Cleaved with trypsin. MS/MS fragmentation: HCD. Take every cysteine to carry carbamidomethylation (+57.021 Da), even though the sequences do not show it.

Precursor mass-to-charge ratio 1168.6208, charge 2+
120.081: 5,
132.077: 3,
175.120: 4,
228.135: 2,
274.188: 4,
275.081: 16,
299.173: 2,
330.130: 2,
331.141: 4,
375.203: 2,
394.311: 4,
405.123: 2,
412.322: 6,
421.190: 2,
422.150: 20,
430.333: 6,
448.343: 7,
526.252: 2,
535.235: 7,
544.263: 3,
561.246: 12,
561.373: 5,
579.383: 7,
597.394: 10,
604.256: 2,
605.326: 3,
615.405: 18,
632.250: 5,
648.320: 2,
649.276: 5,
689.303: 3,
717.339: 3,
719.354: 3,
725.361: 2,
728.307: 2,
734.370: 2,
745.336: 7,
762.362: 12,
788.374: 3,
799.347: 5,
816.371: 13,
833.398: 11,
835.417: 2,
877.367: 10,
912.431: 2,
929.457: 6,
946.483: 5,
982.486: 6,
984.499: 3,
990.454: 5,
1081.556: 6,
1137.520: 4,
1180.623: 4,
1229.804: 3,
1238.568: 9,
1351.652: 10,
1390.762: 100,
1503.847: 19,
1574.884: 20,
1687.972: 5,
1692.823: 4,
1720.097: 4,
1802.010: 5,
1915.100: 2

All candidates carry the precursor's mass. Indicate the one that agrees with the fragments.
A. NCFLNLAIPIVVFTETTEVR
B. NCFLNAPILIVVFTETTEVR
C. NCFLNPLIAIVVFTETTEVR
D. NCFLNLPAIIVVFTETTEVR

Choice A (NCFLNLAIPIVVFTETTEVR). How many b and y ions does each candidate match? 21 for A, 15 for B, 15 for C and 17 for D.

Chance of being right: 99%
Ion assignments:
ion	m/z
y1	175.120
y2	274.188
y5	605.326
y6	734.370
y7	835.417
y8	982.486
y9	1081.556
y10	1180.623
y12	1390.762
y13	1503.847
y14	1574.884
y15	1687.972
y16	1802.010
y17	1915.100
b2	275.081
b3	422.150
b4	535.235
b5	649.276
b6	762.362
b7	833.398
b8	946.483
y6-NH3	717.339
b3-NH3	405.123
b5-NH3	632.250
b6-NH3	745.336
b7-NH3	816.371
b8-NH3	929.457
int LN	228.135
int NLA	299.173
int FLN	375.203
int CFL	421.190
immonium F	120.081